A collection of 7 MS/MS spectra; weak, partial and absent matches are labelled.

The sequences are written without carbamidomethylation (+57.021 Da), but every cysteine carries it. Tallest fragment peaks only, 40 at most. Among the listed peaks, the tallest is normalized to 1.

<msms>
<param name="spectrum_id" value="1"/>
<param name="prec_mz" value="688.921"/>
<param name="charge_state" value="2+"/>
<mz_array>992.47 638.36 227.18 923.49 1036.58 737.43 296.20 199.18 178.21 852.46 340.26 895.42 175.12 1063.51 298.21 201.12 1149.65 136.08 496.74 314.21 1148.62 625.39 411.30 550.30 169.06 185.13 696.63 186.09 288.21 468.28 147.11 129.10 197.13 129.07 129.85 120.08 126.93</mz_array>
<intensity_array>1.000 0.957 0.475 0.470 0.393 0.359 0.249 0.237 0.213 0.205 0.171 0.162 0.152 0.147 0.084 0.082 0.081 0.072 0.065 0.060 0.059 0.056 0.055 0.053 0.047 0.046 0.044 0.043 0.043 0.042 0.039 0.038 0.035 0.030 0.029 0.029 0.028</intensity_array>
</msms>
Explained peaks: none made
Sequence: not identified

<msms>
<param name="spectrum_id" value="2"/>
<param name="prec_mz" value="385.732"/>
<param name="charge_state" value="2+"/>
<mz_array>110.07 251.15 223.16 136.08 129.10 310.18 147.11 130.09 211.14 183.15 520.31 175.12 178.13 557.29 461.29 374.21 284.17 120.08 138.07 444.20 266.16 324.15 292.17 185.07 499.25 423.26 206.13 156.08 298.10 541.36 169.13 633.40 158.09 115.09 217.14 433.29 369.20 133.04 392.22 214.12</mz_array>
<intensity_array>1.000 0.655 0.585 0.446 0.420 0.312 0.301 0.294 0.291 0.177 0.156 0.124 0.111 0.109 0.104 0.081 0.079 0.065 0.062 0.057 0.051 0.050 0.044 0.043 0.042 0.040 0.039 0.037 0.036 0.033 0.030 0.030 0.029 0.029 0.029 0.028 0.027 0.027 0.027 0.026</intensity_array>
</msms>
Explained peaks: none made
Sequence: unknown

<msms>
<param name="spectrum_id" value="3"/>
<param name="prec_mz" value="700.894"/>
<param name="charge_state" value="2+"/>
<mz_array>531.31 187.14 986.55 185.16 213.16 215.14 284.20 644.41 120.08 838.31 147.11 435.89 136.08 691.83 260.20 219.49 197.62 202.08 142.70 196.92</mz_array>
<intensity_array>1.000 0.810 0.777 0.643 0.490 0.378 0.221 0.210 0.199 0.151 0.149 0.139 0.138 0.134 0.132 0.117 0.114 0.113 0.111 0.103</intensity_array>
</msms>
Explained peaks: none made
Sequence: unassigned

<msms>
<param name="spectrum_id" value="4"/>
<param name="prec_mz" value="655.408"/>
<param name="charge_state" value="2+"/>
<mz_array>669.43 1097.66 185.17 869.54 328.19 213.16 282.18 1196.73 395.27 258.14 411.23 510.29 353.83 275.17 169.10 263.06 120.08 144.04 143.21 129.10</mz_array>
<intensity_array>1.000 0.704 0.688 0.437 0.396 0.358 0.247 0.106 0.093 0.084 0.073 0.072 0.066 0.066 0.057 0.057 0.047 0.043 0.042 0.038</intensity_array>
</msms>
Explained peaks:
mz,ion
129.10,y1-H2O
169.10,int(PA)
185.17,a2
213.16,b2
258.14,y2-NH3
275.17,y2
282.18,int(IPA)
328.19,b3
395.27,int(IPAL)
510.29,b5-H2O
669.43,y6
869.54,y8
1097.66,y10
1196.73,y11
Sequence: IVDLSIPALIQK - 95%
Bonds covered: 6 of 11
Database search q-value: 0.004
Residues whose order the peaks leave open: S5-I6, P7-I10, Q11-K12

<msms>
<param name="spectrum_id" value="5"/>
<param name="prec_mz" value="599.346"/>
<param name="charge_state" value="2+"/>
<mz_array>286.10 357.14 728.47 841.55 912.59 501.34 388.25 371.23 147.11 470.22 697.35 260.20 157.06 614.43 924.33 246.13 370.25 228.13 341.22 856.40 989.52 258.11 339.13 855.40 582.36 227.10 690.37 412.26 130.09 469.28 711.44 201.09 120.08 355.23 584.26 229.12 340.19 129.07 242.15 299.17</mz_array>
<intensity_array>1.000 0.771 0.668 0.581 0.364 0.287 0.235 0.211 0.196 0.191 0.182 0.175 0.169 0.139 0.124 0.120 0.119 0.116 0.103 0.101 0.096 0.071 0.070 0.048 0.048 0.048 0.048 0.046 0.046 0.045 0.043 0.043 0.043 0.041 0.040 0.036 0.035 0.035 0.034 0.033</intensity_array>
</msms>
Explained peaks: none made
Sequence: no peptide assigned

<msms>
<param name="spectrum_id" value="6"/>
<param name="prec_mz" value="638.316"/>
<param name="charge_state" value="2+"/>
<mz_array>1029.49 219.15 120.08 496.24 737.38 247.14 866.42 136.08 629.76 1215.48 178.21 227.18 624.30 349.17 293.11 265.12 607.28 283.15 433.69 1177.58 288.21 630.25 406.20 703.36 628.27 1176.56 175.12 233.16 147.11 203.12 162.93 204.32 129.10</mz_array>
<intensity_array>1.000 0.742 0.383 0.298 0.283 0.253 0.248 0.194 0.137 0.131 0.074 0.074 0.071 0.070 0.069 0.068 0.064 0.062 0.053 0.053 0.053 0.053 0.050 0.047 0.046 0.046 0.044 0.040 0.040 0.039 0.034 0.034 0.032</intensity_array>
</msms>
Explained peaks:
mz,ion
120.08,imm(F)
129.10,y1-H2O
136.08,imm(Y)
147.11,y1
219.15,a2
247.14,b2
265.12,int(YE-CO)
293.11,int(YE)
349.17,y3
406.20,int(YEL)
496.24,y4
607.28,y5-NH3
624.30,y5
737.38,y6
866.42,y7
1029.49,y8
1176.56,y9
Sequence: VFYELQFSDK - 90%
Bonds covered: 8 of 9
Residues whose order the peaks leave open: S8-D9

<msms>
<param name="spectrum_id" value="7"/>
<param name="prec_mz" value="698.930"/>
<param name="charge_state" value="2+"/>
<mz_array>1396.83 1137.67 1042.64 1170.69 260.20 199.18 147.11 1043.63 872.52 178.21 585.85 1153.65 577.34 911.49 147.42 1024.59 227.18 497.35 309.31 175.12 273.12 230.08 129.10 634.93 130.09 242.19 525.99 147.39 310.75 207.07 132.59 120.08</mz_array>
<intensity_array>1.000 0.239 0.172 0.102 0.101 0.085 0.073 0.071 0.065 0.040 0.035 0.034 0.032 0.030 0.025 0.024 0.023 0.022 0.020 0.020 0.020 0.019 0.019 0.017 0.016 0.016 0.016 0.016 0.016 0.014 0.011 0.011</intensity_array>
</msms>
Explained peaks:
mz,ion
129.10,y1-H2O
130.09,y1-NH3
147.11,y1
199.18,a2
227.18,b2
242.19,y2-H2O
260.20,y2
577.34,y10-NH3^2
585.85,y10^2
872.52,y7
1042.64,y9
1137.67,b10
1153.65,y10-NH3
1170.69,y10
Sequence: LLQGILLRDDIK - 90%
Bonds covered: 5 of 11
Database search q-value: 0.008
Residues whose order the peaks leave open: G4-I5, L6-D10

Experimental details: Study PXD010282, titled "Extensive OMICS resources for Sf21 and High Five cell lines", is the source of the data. Species in the dataset: Spodoptera frugiperda and Trichoplusia ni. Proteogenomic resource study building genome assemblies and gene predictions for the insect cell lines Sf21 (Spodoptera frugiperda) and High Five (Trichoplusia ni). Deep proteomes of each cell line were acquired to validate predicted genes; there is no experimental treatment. Digestion: trypsin. These are deconvoluted peaks, so an ion of higher charge, the precursor included, can appear at its 1+ m/z.